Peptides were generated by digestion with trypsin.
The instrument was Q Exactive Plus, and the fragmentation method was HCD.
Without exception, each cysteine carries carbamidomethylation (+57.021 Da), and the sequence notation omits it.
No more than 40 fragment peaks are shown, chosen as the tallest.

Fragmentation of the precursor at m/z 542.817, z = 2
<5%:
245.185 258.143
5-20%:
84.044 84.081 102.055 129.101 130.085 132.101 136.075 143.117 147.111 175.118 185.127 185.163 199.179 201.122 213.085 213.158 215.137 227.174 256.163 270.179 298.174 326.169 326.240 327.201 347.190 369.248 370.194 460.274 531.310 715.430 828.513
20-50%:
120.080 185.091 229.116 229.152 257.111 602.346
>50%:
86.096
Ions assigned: 84.04 (imm(E-18)); 84.08 (imm(K-17)); 86.10 (imm(L/I)); 102.06 (imm(E)); 129.10 (y1-18); 130.09 (y1-17); 147.11 (y1); 185.13 (int IA); 199.18 (int LI-28); 227.17 (int LI); 229.12 (a2); 256.16 (int IAA); 257.11 (b2); 258.14 (y2-18); 327.20 (int AAIA); 347.19 (y3); 369.25 (int LIAA); 370.19 (b3); 460.27 (y4); 531.31 (y5); 602.35 (y6); 715.43 (y7); 828.51 (y8)
Proposed sequence: [Delta:H(2)C(2)]-TELIAAIAEK (70%)
Precursor neutral mass: 1083.619 Da